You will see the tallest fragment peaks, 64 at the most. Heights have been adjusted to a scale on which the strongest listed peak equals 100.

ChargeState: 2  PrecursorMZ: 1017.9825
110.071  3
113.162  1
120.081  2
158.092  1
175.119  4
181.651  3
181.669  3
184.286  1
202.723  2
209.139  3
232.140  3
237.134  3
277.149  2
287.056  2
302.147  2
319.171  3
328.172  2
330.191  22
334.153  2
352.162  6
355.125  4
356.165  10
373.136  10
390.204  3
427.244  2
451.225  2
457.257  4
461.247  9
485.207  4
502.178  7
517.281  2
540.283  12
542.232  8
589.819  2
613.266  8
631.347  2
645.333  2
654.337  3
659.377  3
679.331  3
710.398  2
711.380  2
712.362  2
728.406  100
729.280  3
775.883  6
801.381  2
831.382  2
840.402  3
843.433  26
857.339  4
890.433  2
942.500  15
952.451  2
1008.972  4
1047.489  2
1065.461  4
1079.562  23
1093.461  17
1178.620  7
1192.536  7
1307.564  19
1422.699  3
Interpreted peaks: y1 175.119 | y2 232.140 | y3 319.171 | y5 461.247 | y7 631.347 | y8 728.406 | y9 843.433 | y10 942.500 | y11 1079.562 | y11(2+) 540.283 | y12 1178.620 | y12(2+) 589.819 | y13(2+) 654.337 | y14 1422.699 | y16(2+) 775.883 | y17(2+) 840.402 | b3 356.165 | b4 485.207 | b5 542.232 | b6 613.266 | b8 857.339 | b10 1093.461 | b11 1192.536 | b12 1307.564 | y1-17 158.092 | y3-17 302.147 | y8-18 710.398 | y8-17 711.380 | y13-18(2+) 645.333 | a3 328.172 | a10 1065.461 | precursor-18(2+) 1008.972 | int. VH-28 209.139 | int. VH 237.134 | int. HVD 352.162 | int. EGAD 373.136 | H immonium 110.071
Putative IDs:
#1 C[Pyro-carbamidomethyl]LVEGADEVHVDPGIAASGR	0.70
Measured neutral mass: 2033.950 Da

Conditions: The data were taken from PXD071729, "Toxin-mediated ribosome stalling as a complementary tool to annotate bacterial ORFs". Species of origin: Mycobacterium tuberculosis H37Rv. Digestion protease: trypsin. What were the spectra measured on? Orbitrap Eclipse.